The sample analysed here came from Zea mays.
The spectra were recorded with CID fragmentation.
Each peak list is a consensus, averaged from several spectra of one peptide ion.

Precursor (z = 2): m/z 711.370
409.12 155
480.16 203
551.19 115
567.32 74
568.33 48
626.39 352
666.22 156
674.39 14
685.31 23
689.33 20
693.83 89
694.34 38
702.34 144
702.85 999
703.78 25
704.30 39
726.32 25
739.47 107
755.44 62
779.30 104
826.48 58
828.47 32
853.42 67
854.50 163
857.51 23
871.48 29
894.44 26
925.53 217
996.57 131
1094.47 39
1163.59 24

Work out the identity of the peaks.
626.39 (y6+); 739.47 (y7+); 854.50 (y8+); 925.53 (y9+); 996.57 (y10+); 567.32 (y11++); 409.12 (b3-NH3+); 480.16 (b4-NH3+); 551.19 (b5-NH3+); 666.22 (b6-NH3+); 779.30 (b7-NH3+); 702.85 (p-NH3++)

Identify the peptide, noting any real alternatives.
QC(cam)HAADIPAVLAR
Match confidence: confident

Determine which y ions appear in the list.
y6, y7, y8, y9, y10 and y11.

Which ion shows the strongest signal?
Ion: p-NH3++. m/z: 702.85. Corresponds to the whole peptide after loss of ammonia.